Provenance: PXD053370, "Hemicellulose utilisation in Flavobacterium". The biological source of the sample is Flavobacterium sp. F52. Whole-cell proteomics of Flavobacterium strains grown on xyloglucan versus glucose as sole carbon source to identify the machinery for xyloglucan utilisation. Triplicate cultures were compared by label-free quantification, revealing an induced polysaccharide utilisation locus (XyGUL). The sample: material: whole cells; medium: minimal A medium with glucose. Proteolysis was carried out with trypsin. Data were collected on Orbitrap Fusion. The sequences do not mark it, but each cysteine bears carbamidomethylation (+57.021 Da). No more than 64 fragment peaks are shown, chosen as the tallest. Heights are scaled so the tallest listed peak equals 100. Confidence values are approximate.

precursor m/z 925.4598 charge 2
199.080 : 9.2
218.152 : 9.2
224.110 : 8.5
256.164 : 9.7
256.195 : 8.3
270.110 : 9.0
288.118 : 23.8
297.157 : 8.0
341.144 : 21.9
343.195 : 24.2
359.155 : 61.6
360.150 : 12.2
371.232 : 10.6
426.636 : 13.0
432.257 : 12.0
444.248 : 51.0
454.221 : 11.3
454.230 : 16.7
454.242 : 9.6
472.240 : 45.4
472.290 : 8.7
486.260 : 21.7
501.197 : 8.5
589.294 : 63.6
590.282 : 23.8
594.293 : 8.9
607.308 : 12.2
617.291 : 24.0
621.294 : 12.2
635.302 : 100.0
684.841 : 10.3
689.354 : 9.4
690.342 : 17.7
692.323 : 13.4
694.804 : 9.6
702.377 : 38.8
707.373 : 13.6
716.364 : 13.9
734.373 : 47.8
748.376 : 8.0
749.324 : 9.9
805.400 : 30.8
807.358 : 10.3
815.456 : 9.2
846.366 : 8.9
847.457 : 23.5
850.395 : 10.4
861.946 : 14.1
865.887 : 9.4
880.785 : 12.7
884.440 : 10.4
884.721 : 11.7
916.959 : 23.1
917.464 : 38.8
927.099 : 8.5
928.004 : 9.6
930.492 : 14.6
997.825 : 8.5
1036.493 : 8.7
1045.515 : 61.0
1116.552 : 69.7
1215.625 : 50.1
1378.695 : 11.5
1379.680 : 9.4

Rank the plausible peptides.
ESAAIYVADDLINEQAK (confidence 0.99)

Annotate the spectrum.
218.152 -> y2; 256.164 -> internal AAI; 270.110 -> b3-H2O; 288.118 -> b3; 341.144 -> b4-H2O; 343.195 -> internal SAAI; 359.155 -> b4; 444.248 -> a5; 454.230 -> b5-H2O; 472.240 -> b5; 589.294 -> y5; 607.308 -> a6; 617.291 -> b6-H2O; 635.302 -> b6; 702.377 -> y6; 716.364 -> b7-H2O; 734.373 -> b7; 805.400 -> b8; 815.456 -> y7; 916.959 -> parent-NH3 2+; 917.464 -> parent-NH3 2+ 13C; 930.492 -> y8; 1045.515 -> y9; 1116.552 -> y10; 1215.625 -> y11; 1378.695 -> y12

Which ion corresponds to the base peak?
The peak at m/z 635.302 is the ion b6, which here means the first 6 residues (ESAAIY), charge 1+.

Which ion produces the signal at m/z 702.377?
Assignment for m/z 702.377: y6, i.e. the last 6 residues (INEQAK), charge 1+.